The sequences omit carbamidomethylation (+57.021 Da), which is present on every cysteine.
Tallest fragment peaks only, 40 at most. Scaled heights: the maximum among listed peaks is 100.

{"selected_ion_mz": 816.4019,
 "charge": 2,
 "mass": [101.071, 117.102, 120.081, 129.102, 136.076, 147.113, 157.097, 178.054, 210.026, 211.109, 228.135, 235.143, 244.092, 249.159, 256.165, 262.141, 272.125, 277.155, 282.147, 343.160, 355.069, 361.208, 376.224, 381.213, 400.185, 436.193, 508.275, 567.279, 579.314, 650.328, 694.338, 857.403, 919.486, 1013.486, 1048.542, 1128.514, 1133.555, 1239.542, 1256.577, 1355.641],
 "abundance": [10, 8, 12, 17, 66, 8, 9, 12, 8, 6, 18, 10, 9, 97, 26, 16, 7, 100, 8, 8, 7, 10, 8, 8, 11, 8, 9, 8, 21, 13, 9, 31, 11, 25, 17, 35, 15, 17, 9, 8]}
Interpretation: LYVQDGVYDAFVDK (confidence 0.99)
Error: +0.8 ppm | Bonds covered: 11 of 13 | Measured neutral mass: 1630.789 Da
Annotated peaks:
147.113 y1
262.141 y2
361.208 y3
508.275 y4
579.314 y5
694.338 y6
857.403 y7
1013.486 y9
1128.514 y10
1256.577 y11
1355.641 y12
277.155 b2
376.224 b3
129.102 y1-H2O
1239.542 y11-NH3
249.159 a2
157.097 GV internal
228.135 VQ internal
244.092 QD internal
272.125 DGV internal
343.160 VQD internal
400.185 VQDG internal
101.071 imm(Q)
120.081 imm(F)
136.076 imm(Y)

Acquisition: Protease for the digest: trypsin. Spectra from Orbitrap Fusion. The software merged each recognised isotope cluster into one peak at charge 1.